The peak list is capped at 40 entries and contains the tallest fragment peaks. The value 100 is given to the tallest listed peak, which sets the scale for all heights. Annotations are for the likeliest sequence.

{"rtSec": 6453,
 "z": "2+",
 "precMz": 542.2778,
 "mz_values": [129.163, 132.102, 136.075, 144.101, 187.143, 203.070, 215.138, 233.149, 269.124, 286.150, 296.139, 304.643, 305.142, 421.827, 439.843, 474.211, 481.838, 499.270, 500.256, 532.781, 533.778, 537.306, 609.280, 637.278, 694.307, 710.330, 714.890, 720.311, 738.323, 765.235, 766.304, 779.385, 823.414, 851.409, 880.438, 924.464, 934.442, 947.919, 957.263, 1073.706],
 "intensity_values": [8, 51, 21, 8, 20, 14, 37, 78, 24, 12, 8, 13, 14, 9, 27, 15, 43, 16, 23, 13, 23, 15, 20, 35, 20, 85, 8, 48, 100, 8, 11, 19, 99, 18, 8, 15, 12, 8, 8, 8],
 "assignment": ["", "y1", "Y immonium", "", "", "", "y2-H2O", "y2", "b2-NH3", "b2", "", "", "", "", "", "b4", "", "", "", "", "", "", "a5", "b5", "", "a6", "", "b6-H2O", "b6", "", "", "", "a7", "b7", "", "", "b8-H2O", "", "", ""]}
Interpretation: ERMGYTITL (0.99)
Calculated mass: 1082.5430 Da | Error: -1.8 ppm | Matched intensity: 64% | Cleavages seen: 6 of 8 | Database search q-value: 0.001 | Source protein: Spatacsin (SPG11, Q96JI7) | Protein's organism: Homo sapiens | Precursor neutral mass: 1082.541 Da | Order not shown by the fragments: E1-R2, M3-G4

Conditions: The material is from Homo sapiens. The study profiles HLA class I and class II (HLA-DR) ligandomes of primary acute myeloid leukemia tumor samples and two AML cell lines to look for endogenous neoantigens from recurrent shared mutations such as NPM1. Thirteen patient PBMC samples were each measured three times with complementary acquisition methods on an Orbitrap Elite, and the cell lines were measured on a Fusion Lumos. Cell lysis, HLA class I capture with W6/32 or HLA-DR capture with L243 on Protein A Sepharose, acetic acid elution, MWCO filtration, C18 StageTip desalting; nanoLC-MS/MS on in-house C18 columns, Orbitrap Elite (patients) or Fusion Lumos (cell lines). Sample conditions: material: peripheral blood mononuclear cells; clinical group: acute myeloid leukemia; extract: HLA-bound peptides (immunoprecipitation). Protease: none. Note that fragmentation was by HCD.